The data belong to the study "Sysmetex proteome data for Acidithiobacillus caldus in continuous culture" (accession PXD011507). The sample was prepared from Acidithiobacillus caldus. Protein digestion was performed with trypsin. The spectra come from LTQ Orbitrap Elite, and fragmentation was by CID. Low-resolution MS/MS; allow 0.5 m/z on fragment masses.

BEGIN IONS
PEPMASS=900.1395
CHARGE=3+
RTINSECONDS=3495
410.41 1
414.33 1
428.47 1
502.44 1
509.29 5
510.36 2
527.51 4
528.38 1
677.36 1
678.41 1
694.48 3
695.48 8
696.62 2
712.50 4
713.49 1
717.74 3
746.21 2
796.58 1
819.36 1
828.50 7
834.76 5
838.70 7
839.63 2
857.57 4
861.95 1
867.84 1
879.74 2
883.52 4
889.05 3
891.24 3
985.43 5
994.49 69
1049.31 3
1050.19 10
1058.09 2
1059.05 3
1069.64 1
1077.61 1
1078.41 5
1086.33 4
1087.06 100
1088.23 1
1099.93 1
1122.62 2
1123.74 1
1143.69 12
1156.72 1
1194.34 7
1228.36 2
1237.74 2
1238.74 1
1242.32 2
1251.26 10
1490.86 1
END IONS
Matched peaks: y9 1122.62; y12++ +PVD 717.74; y15++ +GKG 838.70; y18++ +PVD 994.49; y19++ +Q 1058.09; b5 527.51; b7 +GQ 712.50; b5-H2O 509.29; b7-H2O 694.48; b7-NH3 695.48; b5-H2O M+1 510.36; b5 M+1 528.38; b7-NH3 M+1 696.62; b7 M+1 713.49; y9 M+1 1123.74
Rank 1: VVNTLGQPVDGKGPVDTQEFDILEK
Conf.: fairly high, 90%
Other possibilities: n/a
Mods: none
Molecular formula: C119H192N30O41
Precursor error: +3.9 ppm
Bonds covered: 6 of 24
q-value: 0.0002
Source protein: ATP synthase subunit alpha (atpA, A0A1E7YX58)
Organism: Acidithiobacillus caldus